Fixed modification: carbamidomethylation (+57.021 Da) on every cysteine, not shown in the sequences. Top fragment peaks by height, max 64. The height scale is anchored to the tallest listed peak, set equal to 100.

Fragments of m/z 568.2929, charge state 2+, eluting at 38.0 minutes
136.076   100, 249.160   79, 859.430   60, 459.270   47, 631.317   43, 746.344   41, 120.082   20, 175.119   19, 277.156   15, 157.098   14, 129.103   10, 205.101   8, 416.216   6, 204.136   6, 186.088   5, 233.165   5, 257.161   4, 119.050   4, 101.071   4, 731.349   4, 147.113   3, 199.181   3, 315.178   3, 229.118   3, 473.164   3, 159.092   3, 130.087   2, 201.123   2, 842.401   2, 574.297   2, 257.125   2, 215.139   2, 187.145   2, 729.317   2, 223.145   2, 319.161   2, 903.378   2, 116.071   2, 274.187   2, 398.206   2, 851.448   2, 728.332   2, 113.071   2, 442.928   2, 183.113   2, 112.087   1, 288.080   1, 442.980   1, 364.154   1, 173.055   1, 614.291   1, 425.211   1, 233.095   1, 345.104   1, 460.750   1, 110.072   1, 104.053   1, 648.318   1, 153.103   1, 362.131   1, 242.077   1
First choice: YIIDGDGQVR
Conf.: almost certain
Chemical formula: C49H78N14O17 | Monoisotopic mass: 1134.5669 Da | Share of listed intensity explained: 77% | Bonds covered: 7 of 9 | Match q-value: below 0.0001 | Measured neutral mass: 1134.571 Da
Peak annotations: y1 (175.119), y2 (274.187), y4 (459.270), y5 (574.297), y6 (631.317), y7 (746.344), y8 (859.430), b2 (277.156), y2-NH3 (257.161), y6-NH3 (614.291), y7-H2O (728.332), y7-NH3 (729.317), y8-NH3 (842.401), a2 (249.160), internal DG (173.055), internal GQ (186.088), internal ID-CO (201.123), internal ID (229.118), internal DGDG (345.104), immonium Q (101.071), immonium R-NH3 (112.087), immonium Y (136.076)

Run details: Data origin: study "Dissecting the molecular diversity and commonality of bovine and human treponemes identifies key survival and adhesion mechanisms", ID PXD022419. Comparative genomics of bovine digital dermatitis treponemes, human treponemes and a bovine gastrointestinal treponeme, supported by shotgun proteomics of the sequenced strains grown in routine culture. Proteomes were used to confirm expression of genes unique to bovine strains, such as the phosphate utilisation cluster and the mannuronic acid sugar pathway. Sample conditions: material: cell pellet. Proteins were proteolysed with trypsin. Spectra were acquired on Q Exactive.